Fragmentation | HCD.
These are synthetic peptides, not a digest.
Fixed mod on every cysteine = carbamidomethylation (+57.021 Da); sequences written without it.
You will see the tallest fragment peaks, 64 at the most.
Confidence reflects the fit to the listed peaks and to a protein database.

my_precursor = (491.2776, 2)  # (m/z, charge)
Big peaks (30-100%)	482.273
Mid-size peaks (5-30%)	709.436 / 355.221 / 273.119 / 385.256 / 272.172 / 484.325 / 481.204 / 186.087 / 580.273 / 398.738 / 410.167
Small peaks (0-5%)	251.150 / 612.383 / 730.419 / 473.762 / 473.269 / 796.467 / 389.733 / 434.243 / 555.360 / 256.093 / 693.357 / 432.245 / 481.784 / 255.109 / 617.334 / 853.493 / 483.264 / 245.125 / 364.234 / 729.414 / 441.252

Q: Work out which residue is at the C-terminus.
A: Residue: arginine (R).

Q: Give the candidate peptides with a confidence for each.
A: QGSPGAVLPR
Reliability: confident

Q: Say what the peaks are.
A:
b2 186.087
a3 245.125
b3-H2O 255.109
b3-NH3 256.093
y2 272.172
b3 273.119
y7++ 355.221
y3 385.256
y8-H2O++ 389.733
y8++ 398.738
b5-NH3 410.167
b6-NH3 481.204
parent-H2O++ 482.273
y4 484.325
y5 555.360
b7-NH3 580.273
y6 612.383
b8-NH3 693.357
y7 709.436
y8 796.467
y9 853.493

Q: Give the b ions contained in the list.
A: b2 and b3.

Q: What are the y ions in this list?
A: y2, y3, y4, y5, y6, y7, y8 and y9.

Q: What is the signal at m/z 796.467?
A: Identity of m/z 796.467: y8 - the last 8 residues (SPGAVLPR), charge 1+.

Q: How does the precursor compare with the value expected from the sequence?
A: The calculated m/z equals 491.2774; accordingly, the error equals +0.3 ppm.